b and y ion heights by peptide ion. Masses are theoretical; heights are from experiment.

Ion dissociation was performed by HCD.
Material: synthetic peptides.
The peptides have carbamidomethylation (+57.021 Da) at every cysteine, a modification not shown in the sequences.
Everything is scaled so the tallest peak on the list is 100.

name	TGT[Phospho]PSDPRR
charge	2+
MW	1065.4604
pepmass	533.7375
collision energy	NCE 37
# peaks
159.08: 6 = b2
175.12: 34 = y1
315.67: 2 = y5++
364.20: 100 = y6++
428.27: 87 = y3
543.30: 4 = y4
630.33: 5 = y5
639.20: 4 = b6
727.38: 14 = y6

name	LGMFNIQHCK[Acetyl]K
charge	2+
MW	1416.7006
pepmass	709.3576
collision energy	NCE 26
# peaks
147.11: 52 = y1
171.11: 6 = b2
302.15: 28 = b3
317.22: 20 = y2
449.22: 4 = b4
477.25: 56 = y3
485.25: 17 = y7++
558.78: 88 = y8++
563.26: 16 = b5
614.31: 74 = y4
624.30: 81 = y9++
652.82: 100 = y10++
676.35: 28 = b6
742.37: 76 = y5
804.41: 6 = b7
855.45: 44 = y6
941.47: 18 = b8
969.49: 68 = y7
1101.50: 6 = b9
1116.56: 48 = y8
1247.60: 4 = y9
1271.60: 33 = b10
1304.62: 4 = y10

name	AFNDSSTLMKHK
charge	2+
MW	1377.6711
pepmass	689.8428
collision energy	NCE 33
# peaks
147.11: 39 = y1
219.11: 99 = b2
284.17: 100 = y2
333.16: 20 = b3
412.27: 38 = y3
422.74: 3 = y7++
448.18: 19 = b4
466.26: 15 = y8++
523.77: 16 = y9++
535.21: 8 = b5
543.31: 37 = y4
580.79: 65 = y10++
654.32: 38 = y11++
656.39: 22 = y5
757.44: 31 = y6
836.38: 4 = b8
844.47: 45 = y7
931.50: 64 = y8
1046.53: 62 = y9
1160.57: 71 = y10
1307.64: 4 = y11

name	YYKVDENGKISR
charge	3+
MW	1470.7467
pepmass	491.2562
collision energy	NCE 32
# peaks
175.12: 11 = y1
252.17: 2 = y4++
262.15: 14 = y2
280.68: 3 = y5++
327.13: 6 = b2
337.70: 9 = y6++
375.24: 39 = y3
402.22: 10 = y7++
459.74: 26 = y8++
503.33: 7 = y4
509.27: 54 = y9++
554.30: 3 = b4
560.35: 20 = y5
573.32: 100 = y10++
654.85: 26 = y11++
669.32: 4 = b5
674.39: 18 = y6
798.37: 3 = b6
803.44: 16 = y7
912.41: 1 = b7
918.46: 42 = y8
1017.53: 28 = y9

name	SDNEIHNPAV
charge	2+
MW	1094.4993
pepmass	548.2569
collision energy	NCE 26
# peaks
118.09: 18 = y1
189.12: 4 = y2
203.07: 23 = b2
286.18: 21 = y3
317.11: 6 = b3
400.22: 7 = y4
405.67: 28 = b7++
446.15: 13 = b4
447.23: 5 = y8++
454.20: 37 = b8++
489.72: 35 = b9++
537.28: 16 = y5
650.36: 20 = y6
696.29: 9 = b6
779.40: 11 = y7
810.34: 100 = b7
893.45: 24 = y8
978.43: 37 = b9

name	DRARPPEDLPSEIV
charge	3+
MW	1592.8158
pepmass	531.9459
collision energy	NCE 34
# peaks
118.09: 18 = y1
231.17: 7 = y2
411.71: 3 = b7++
469.23: 30 = b8++
499.27: 2 = b4
525.77: 16 = b9++
574.30: 1 = b10++
617.81: 12 = b11++
682.33: 100 = b12++
738.88: 7 = b13++

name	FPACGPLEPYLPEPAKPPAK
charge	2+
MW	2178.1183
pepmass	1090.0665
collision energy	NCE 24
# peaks
412.26: 100 = y4
476.20: 9 = b4
533.22: 9 = b5
540.35: 5 = y5
708.44: 19 = y7
743.35: 6 = b7
852.47: 8 = y16++
872.40: 75 = b8
932.49: 11 = y17++
932.97: 16 = b17++
934.54: 31 = y9
968.01: 11 = y18++
1016.53: 11 = y19++
1017.01: 20 = b19++
1132.51: 12 = b10
1245.60: 26 = b11
1307.74: 72 = y12
1436.78: 7 = y13
1471.69: 13 = b13
1646.92: 10 = y15
1767.88: 16 = b16

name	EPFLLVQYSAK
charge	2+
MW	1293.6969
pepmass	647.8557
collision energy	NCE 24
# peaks
147.11: 3 = y1
218.15: 4 = y2
227.10: 2 = b2
305.18: 9 = y3
374.17: 2 = b3
404.73: 1 = y7++
461.27: 3 = y8++
468.25: 15 = y4
487.26: 4 = b4
534.81: 13 = y9++
583.33: 15 = y10++
596.30: 45 = y5
600.34: 3 = b5
695.37: 100 = y6
699.41: 1 = b6
808.46: 71 = y7
921.54: 16 = y8
1068.61: 11 = y9

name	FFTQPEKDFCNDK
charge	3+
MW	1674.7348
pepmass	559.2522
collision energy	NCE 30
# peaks
147.11: 10 = y1
262.14: 5 = y2
295.14: 19 = b2
376.18: 4 = y3
396.19: 4 = b3
463.71: 6 = y7++
528.23: 3 = y8++
536.21: 9 = y4
576.75: 100 = y9++
640.78: 2 = y10++
683.28: 15 = y5
691.31: 47 = y11++
764.84: 38 = y12++
798.31: 16 = y6
926.40: 12 = y7
1055.45: 5 = y8
1152.50: 57 = y9

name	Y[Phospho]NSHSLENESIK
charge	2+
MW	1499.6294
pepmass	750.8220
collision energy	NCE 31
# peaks
147.11: 69 = y1
260.20: 24 = y2
347.23: 33 = y3
358.08: 25 = b2
476.27: 15 = y4
513.19: 5 = b8++
528.77: 36 = y9++
572.29: 42 = y10++
577.71: 17 = b9++
582.17: 32 = b4
590.31: 27 = y5
629.31: 16 = y11++
669.20: 23 = b5
719.36: 19 = y6
782.29: 8 = b6
832.44: 26 = y7
911.33: 28 = b7
919.47: 100 = y8
1025.37: 14 = b8
1056.53: 31 = y9
1143.56: 17 = y10
1154.42: 31 = b9
1241.45: 18 = b10